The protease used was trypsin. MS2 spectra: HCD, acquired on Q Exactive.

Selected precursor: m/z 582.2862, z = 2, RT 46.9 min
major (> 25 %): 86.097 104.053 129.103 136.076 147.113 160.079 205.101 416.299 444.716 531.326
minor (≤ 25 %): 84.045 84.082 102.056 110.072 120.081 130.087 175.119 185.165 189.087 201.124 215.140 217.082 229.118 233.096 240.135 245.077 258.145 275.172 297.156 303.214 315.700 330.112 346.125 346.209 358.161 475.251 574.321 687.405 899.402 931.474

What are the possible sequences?
#1 MTDEIVEAQK	almost certain, 99%

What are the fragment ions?
147.11 (y1), 275.17 (y2), 346.21 (y3), 475.25 (y4), 574.32 (y5), 687.41 (y6), 931.47 (y8), 233.10 (b2), 129.10 (y1-H2O), 130.09 (y1-NH3), 258.15 (y2-NH3), 330.11 (b3-H2O), 205.10 (a2), 346.13 (internal TDE), 358.16 (internal DEI), 84.05 (immonium E-H2O), 84.08 (immonium K-NH3), 86.10 (immonium L/I), 102.06 (immonium E), 104.05 (immonium M)